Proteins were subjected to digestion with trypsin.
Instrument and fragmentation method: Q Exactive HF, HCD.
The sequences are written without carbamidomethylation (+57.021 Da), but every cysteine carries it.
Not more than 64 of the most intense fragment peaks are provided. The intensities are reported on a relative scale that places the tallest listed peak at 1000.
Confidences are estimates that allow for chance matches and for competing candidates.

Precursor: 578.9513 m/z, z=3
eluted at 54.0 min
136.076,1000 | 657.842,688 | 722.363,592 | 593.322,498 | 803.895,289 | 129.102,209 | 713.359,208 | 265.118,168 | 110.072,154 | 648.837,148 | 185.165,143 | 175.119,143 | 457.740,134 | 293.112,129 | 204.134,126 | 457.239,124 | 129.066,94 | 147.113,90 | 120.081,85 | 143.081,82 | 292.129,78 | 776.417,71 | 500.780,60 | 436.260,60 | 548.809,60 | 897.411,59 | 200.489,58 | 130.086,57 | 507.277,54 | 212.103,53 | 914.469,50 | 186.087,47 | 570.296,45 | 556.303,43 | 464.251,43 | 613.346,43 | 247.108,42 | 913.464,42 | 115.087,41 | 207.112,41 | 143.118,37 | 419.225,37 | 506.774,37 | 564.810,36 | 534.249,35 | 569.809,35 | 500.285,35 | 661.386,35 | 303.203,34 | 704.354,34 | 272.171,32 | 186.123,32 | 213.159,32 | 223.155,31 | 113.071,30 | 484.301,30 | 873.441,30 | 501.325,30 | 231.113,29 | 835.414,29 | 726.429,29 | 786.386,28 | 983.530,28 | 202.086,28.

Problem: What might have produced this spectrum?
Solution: GAYEEGQEQLEAVRR
Estimated confidence: almost certain

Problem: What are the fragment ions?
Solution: y1 +R 175.119, y4 +AVR 501.325, y7++ +QLE 436.260, y8++ +E 500.780, y9++ +Q 564.810, y10++ +G 593.322, y11++ +E 657.842, y12++ +E 722.363, y13++ +Y 803.895, b2 +GA 129.066, b3 +Y 292.129, y4-NH3 484.301, y5-NH3 613.346, y6-NH3 726.429, y8-NH3 983.530, y11-H2O++ 648.837, y12-H2O++ 713.359, int GQ 186.087, int YE-CO 265.118, int YE 293.112, imm Y 136.076